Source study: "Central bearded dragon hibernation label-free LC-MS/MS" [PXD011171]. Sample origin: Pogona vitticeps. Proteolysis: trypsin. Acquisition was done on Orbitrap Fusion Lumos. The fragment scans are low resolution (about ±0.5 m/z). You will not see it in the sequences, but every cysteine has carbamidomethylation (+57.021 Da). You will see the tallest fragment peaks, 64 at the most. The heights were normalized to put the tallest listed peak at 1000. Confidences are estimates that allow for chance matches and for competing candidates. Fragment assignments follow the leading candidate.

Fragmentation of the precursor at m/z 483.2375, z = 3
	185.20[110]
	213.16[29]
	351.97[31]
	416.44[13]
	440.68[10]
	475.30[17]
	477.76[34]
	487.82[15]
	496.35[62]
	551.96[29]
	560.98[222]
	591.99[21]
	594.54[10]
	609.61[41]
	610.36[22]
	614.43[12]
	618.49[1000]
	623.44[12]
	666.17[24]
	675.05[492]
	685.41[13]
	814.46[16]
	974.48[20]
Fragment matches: 496.35 -> y7++; 618.49 -> y9++; 675.05 -> y10++; 213.16 -> b2; 974.48 -> y7-NH3; 185.20 -> a2
Match: VIM(ox)PCNWWVAR
Certainty: 90%
Not ruled out: none close
Calculated mass: 1446.6900 Da; Mass error: +0.4 ppm; Intensity explained: 76%; Backbone bonds with an ion: 3 of 10; Species: Pogona vitticeps; Neutral mass: 1446.691 Da; Order not shown by the fragments: M3-P4, C5-R11